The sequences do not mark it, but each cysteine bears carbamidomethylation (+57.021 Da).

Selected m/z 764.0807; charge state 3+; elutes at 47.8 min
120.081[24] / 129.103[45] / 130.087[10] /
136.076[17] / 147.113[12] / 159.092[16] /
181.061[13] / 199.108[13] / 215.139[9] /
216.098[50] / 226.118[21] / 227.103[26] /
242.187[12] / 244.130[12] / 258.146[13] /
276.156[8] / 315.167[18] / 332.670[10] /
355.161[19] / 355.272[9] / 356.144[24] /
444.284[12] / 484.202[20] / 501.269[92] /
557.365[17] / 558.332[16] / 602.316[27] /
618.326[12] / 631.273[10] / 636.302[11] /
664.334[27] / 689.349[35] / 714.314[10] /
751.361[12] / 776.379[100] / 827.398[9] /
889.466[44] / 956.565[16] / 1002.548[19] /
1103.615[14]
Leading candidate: LKITTPEEQFTLISSTPQEK - very high, 99%
Modifications: none; Formula: C102H168N24O35; Calculated monoisotopic mass: 2289.2104 Da; Mass error: +4.3 ppm; Explained intensity: 70%; Cleavages seen: 11 of 19; Species: Homo sapiens; Observed mass: 2289.220 Da; Residues whose order the peaks leave open: L1-K2, P6-T11, P17-Q18
Annotated peaks: Imm-F = 120.081, y1-H2O = 129.103, y1-NH3 = 130.087, y1 = 147.113, internal-TP = 199.108, internal-IT = 215.139, internal-PQ = 226.118, internal-PE = 227.103, b2 = 242.187, y2-H2O = 258.146, y2 = 276.156, internal-PQE = 355.161, b3 = 355.272, internal-PEE = 356.144, internal-KITT = 444.284, internal-PEEQ = 484.202, y4 = 501.269, b5 = 557.365, y5 = 602.316, internal-PEEQF = 631.273, y6 = 689.349, y7 = 776.379, y8 = 889.466, y9 = 1002.548

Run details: The biological material was derived from Homo sapiens. The spectra were recorded with HCD fragmentation.